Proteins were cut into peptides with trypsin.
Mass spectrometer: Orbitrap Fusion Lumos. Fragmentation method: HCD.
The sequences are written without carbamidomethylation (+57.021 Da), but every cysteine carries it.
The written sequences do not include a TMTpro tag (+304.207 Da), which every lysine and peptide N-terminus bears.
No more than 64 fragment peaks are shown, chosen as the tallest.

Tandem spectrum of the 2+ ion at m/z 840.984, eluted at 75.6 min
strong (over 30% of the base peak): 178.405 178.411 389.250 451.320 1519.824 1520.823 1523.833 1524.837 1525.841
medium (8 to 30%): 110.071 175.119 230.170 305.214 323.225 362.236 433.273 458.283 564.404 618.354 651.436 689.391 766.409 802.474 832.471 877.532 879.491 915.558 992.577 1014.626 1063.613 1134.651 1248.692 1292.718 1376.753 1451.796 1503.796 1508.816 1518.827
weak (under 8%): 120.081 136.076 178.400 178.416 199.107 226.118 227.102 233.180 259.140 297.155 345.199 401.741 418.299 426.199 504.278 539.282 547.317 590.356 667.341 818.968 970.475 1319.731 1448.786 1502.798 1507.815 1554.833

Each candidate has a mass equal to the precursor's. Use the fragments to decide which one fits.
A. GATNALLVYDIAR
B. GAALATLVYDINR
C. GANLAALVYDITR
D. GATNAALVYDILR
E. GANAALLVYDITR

Candidate E. For the b and y ions, the match counts are 6 for A, 5 for B, 16 for C, 5 for D and 20 for E.

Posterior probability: 0.99
Fragment matches: {"136.076": "imm. Y", "175.119": "y1+", "259.140": "y2-NH3+", "305.214": "whole tag", "362.236": "b1+", "389.250": "y3+", "433.273": "b2+", "504.278": "y4+", "547.317": "b3+", "590.356": "a4+", "618.354": "b4+", "667.341": "y5+", "689.391": "b5+", "766.409": "y6+", "802.474": "b6+", "832.471": "parent-NH3++", "879.491": "y7+", "915.558": "b7+", "992.577": "y8+", "1014.626": "b8+", "1063.613": "y9+", "1134.651": "y10+", "1248.692": "y11+", "1292.718": "b10+", "1319.731": "y12+"}